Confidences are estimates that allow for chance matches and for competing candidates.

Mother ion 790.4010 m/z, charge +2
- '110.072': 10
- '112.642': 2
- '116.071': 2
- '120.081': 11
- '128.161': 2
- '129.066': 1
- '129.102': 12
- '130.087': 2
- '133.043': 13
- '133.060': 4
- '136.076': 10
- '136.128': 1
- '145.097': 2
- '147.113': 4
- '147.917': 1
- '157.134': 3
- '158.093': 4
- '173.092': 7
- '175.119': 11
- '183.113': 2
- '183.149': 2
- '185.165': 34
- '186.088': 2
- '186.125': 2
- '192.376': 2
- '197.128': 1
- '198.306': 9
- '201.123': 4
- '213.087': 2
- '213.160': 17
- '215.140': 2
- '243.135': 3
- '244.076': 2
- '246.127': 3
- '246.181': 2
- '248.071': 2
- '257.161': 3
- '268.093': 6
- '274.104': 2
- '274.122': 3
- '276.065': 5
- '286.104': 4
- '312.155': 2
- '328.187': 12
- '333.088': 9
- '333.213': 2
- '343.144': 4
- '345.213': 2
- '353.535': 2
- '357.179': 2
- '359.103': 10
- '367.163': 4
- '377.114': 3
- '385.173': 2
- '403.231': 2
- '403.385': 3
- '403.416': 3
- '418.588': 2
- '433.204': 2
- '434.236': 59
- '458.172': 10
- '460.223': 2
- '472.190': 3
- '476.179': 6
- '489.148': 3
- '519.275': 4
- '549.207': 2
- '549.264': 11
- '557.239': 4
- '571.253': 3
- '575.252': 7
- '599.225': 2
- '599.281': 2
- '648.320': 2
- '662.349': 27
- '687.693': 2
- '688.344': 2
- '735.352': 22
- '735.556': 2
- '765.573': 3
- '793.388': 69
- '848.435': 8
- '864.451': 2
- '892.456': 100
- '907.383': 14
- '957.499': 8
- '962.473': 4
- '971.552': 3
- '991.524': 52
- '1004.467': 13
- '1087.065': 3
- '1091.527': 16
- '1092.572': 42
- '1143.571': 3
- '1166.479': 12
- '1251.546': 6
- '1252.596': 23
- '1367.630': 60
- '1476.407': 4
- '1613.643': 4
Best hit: IVDC(+57.02)TVVMLDGTTR
Probability correct: 65%
Next best: LVDC(+57.02)TVVMLDGTTR, 25%
I/L variants: identical fragment masses.
Fragment annotation for the leading candidate: Imm-C(cam) at 133.043 | y1-NH3 at 158.093 | y1 at 175.119 | internal TV-H2O at 183.113 | a2 at 185.165 | internal TV at 201.123 | b2 at 213.160 | internal DC(+57.02)-CO at 248.071 | internal DGT at 274.104 | internal DC(+57.02) at 276.065 | b3 at 328.187 | internal DC(+57.02)T-H2O at 359.103 | internal DC(+57.02)T at 377.114 | y4 at 434.236 | internal C(+57.02)TVV at 460.223 | internal VDC(+57.02)T at 476.179 | y5 at 549.264 | b5-H2O at 571.253 | y6 at 662.349 | y7 at 793.388 | y8 at 892.456 | y9 at 991.524 | y10 at 1092.572 | y11 at 1252.596 | y12 at 1367.630

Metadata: Organism(s): Schistosoma mansoni. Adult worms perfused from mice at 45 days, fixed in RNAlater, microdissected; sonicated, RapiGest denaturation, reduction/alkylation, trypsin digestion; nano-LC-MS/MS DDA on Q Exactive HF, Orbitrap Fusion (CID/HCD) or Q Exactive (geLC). Proteolysis: trypsin.